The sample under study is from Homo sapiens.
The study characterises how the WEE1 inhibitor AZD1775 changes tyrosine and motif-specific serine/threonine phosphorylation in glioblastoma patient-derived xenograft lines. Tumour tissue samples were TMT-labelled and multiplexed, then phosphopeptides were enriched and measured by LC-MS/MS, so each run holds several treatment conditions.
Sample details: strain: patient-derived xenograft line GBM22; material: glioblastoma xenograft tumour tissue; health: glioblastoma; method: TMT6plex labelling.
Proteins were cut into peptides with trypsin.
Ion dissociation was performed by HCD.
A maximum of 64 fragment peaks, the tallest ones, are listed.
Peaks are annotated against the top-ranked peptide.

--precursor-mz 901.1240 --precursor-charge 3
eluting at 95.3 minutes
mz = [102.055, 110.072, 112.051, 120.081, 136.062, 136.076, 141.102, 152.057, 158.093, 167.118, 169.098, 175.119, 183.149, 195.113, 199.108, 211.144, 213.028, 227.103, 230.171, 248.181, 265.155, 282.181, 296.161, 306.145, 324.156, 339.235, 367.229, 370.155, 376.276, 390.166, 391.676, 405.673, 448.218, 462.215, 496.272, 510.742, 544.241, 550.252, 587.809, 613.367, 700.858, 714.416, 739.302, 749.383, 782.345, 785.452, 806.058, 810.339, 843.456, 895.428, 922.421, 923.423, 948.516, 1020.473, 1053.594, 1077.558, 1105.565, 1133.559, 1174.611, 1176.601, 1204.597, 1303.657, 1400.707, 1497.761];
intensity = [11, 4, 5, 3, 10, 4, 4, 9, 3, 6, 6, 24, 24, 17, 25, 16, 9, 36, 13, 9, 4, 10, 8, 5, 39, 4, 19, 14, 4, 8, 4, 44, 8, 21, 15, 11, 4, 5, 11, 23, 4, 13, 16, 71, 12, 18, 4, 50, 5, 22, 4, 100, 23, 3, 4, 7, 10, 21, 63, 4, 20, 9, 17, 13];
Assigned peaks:
- y1 +R, 175.12
- y5, 613.37
- y6 +T, 714.42
- y7 +A, 785.45
- y8 +Y, 948.52
- y9 +E, 1077.56
- y10 +P, 1174.61
- y10^2, 587.81
- y11 +E, 1303.66
- y12 +P, 1400.71
- y12^2, 700.86
- y13 +P, 1497.76
- y13^2, 749.38
- b1 +[+229.1629]-H, 367.23
- b2 +E, 496.27
- b3 +Y[+79.9663], 739.30
- b3^2, 370.16
- b4 +A, 810.34
- b4^2, 405.67
- b5 +L, 923.42
- b5^2, 462.22
- b6 +P, 1020.47
- b6^2, 510.74
- b7 +L, 1133.56
- b8 +A, 1204.60
- y1-NH3, 158.09
- a1, 339.24
- a4, 782.35
- a5, 895.43
- a7, 1105.57
- a8, 1176.60
- int. AP-CO, 141.10
- int. PP-CO, 167.12
- int. AP, 169.10
- int. LP-CO, 183.15
- int. PP, 195.11
- int. TP, 199.11
- int. LP, 211.14
- int. PE, 227.10
- int. ALP, 282.18
- int. PPE-H2O, 306.15
- int. PPE, 324.16
- int. PEY, 390.17
- int. PPEPE, 550.25
- imm. E, 102.06
- imm. H, 110.07
- imm. Y, 136.08
- tag ion, 230.17
ID: [+229.1629]-HEY[+79.9663]ALPLAPPEPEYATPIVER (confidence 99%)
Modified residues: a TMT 6/10/11-plex tag on the N-terminus and phosphorylation on Y3 | Calculated mass: 2700.3403 Da | Precursor mass error: +3.6 ppm | Matched intensity: 91% | Cleavages seen: 17 of 20 | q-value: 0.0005 | Order not shown by the fragments: P17-E20